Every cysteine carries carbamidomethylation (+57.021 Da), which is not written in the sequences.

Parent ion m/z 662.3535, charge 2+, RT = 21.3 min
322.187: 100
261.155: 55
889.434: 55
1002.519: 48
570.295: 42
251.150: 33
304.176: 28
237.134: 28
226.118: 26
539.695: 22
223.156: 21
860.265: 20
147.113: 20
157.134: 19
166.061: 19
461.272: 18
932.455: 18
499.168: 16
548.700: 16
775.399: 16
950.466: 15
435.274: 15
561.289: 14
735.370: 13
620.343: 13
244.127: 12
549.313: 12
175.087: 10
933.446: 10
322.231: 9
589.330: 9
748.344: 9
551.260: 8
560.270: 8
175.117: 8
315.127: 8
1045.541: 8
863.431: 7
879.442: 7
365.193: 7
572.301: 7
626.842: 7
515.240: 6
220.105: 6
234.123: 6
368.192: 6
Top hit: ALHLNADQSINK, 0.99
Elemental formula: C56H94N18O19 | Theoretical neutral mass: 1322.6943 Da | Error: -1.4 ppm | Bonds covered: 11 of 11
Explained peaks: 322.187 [b3]; 261.155 [y2]; 889.434 [y8]; 1002.519 [y9]; 570.295 [y10++]; 251.150 [int LH]; 304.176 [b3-H2O]; 223.156 [int LH-CO]; 147.113 [y1]; 157.134 [a2]; 461.272 [y4]; 932.455 [b9-H2O]; 775.399 [y7]; 950.466 [b9]; 435.274 [b4]; 561.289 [y10-H2O++]; 735.370 [b7]; 620.343 [b6]; 244.127 [y2-NH3]; 549.313 [b5]; 933.446 [b9-NH3]; 589.330 [y5]; 315.127 [int ADQ]; 1045.541 [b10-H2O]; 863.431 [b8]; 365.193 [int HLN]; 572.301 [y5-NH3]; 626.842 [y11++]; 368.192 [b7++]

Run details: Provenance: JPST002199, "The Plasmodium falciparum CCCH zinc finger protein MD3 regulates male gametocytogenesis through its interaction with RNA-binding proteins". Conditions of this sample: organism: Plasmodium falciparum. The enzyme used for digestion was trypsin. MS/MS fragmentation: HCD.